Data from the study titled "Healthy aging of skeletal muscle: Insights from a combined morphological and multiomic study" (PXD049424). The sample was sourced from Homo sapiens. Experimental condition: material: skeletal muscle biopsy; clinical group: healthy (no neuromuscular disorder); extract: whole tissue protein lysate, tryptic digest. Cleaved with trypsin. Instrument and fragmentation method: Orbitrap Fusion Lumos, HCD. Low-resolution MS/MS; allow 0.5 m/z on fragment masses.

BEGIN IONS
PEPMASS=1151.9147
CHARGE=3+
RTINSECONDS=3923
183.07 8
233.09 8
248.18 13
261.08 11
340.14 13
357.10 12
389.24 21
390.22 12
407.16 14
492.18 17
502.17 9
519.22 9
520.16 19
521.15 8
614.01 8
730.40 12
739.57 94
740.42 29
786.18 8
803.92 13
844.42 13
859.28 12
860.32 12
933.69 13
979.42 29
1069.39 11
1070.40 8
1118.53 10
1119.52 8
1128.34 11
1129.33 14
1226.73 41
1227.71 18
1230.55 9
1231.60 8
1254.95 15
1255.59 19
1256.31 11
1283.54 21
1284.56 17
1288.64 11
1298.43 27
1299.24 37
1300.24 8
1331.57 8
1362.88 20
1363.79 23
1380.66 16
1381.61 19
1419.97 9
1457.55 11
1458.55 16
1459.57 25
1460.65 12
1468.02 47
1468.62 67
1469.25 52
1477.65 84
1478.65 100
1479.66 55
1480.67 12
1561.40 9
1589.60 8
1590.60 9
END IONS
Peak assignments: 248.18 (y_2+), 492.18 (a_5+), 519.22 (y_5+), 520.16 (b_5+), 521.15 (b_5+ M+1), 614.01 (y_12++), 730.40 (b_7+), 739.57 (y_15++), 844.42 (y_8+), 859.28 (b_8+), 933.69 (y_18++), 1128.34 (y_22++), 1129.33 (y_11+), 1226.73 (y_12+), 1227.71 (y_12+ M+1), 1255.59 (b_25++), 1283.54 (y_13+), 1284.56 (y_13+ M+1), 1298.43 (y_26++), 1362.88 (y_27++), 1380.66 (y_14+), 1468.62 (b_29++), 1477.65 (y_15+)
Matches:
* YGIGEPLESGPVTACNPYKPPGPPSTPEVSAITK (90%)
Elemental formula: C155H241N37O50S; Explained intensity: 43%; From protein: Titin (TTN, Q8WZ42); Protein positions: 25809-25842; Species: Homo sapiens; Neutral mass: 3452.722 Da